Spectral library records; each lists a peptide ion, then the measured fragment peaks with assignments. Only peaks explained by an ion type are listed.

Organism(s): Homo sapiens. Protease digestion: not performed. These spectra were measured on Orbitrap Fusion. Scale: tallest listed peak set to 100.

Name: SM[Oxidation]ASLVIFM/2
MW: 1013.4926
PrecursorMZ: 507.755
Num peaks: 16
86.096 52 L/I immonium
120.081 100 F immonium
150.058 40 y1
173.128 7 internal SL-CO
201.124 6 internal SL
235.075 5 b2
297.127 57 y2
306.111 11 b3
375.134 9 b4-H2O
488.216 10 b5-H2O
577.300 6 a6
587.286 19 b6-H2O
605.297 23 b6
700.370 15 b7-H2O
718.380 53 b7
865.444 20 b8
Confidence: confident

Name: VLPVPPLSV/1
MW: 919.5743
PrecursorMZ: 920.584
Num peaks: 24
169.134 7 internal PV-CO
183.149 7 internal LP-CO
185.165 3 a2
195.113 2 internal PP
197.129 5 internal PV
201.124 1 internal LS
205.119 2 y2
211.144 6 internal LP
213.160 4 b2
298.177 3 internal PLS
308.198 5 internal PPL
310.213 5 b3
395.230 3 internal PPLS
397.245 1 y4-H2O
409.282 1 b4
415.256 7 y4
494.298 2 y5-H2O
504.319 1 internal PVPPL
506.333 1 b5
512.309 100 y5
708.430 22 y7
716.470 2 b7
803.504 3 b8
902.575 1 precursor-H2O
Confidence: confident

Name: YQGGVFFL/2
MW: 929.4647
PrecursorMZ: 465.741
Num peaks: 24
86.096 35 L/I immonium
120.081 100 F immonium
132.102 36 y1
136.076 16 Y immonium
214.119 4 internal GGV
243.109 4 internal QGG
267.150 3 internal FF-CO
279.171 20 y2
292.130 5 b2
295.145 4 internal FF
331.138 5 b3-H2O
342.179 3 internal QGGV
349.150 2 b3
361.188 3 internal GGVF
406.173 5 b4
426.240 3 y3
477.248 4 a5
488.215 2 b5-NH3
505.242 6 b5
624.316 5 a6
635.286 3 b6-NH3
652.311 39 b6
771.383 6 a7
799.379 42 b7
Confidence: confident

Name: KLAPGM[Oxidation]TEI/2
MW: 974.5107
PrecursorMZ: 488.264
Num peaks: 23
84.044 18 E-H2O immonium
84.081 42 K-NH3 immonium
86.096 100 L/I immonium
102.055 17 E immonium
132.102 36 y1
197.129 9 b4-NH3 2+
242.186 7 b2
243.134 12 y2-H2O
295.213 8 b3-H2O
302.117 11 internal PGM[Oxidation]
313.223 65 b3
467.298 15 b5
532.208 16 internal PGM[Oxidation]TE
614.334 20 b6
645.291 11 y6-H2O
663.302 98 y6
697.369 11 b7-H2O
715.382 18 b7
716.329 9 y7-H2O
734.339 10 y7
826.411 28 b8-H2O
844.422 95 b8
975.519 99 precursor
Confidence: confident